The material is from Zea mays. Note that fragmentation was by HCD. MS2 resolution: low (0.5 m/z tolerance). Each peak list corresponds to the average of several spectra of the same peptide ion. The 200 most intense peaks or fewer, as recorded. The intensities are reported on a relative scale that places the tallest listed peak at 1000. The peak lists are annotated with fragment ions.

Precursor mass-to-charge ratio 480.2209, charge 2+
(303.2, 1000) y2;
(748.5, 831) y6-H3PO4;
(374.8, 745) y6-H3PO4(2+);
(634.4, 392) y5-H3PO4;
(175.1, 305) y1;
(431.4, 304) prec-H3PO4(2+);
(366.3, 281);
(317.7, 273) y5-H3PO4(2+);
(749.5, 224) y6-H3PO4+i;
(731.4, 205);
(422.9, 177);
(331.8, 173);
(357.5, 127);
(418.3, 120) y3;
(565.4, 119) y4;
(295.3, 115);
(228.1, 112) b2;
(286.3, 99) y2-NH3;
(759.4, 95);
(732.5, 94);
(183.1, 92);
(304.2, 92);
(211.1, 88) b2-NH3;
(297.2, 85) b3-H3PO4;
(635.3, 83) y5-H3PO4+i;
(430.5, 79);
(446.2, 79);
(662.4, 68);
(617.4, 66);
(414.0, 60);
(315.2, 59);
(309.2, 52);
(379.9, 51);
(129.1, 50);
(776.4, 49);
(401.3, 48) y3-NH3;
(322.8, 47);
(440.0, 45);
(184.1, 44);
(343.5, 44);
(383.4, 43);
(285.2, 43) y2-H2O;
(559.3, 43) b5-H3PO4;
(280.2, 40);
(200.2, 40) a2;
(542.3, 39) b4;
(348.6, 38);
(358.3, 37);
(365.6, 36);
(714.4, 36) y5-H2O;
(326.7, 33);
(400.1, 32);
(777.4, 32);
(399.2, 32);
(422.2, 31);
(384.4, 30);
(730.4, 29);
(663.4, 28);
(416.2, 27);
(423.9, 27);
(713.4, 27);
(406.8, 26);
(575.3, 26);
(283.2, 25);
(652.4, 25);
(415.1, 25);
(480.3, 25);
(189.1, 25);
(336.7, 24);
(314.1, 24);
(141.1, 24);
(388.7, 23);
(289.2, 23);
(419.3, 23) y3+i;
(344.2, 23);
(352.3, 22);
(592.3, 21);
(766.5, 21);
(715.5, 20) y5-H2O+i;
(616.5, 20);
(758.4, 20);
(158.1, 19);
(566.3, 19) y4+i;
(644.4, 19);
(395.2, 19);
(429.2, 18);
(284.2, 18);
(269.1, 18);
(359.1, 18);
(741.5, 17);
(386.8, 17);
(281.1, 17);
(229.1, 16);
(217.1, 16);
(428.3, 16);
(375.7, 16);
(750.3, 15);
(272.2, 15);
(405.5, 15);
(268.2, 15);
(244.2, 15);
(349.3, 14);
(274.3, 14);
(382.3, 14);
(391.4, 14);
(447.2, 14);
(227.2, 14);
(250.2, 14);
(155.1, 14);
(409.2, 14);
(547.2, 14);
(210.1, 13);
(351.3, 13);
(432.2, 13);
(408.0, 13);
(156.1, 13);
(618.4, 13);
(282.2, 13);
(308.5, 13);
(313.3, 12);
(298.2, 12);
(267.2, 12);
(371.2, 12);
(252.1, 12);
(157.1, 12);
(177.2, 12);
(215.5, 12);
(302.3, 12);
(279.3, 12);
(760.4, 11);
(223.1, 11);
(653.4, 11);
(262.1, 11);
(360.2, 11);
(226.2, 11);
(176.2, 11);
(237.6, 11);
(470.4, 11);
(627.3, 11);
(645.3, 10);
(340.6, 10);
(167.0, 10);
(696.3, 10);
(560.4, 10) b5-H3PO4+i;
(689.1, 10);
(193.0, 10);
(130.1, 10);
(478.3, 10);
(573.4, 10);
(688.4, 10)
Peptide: INS[+79.9663]FDKR
Match probability: 0.99
Modifications: phosphorylation on S3
Explained intensity: 56%
Bonds covered: 5 of 6
Order not shown by the fragments: I1-N2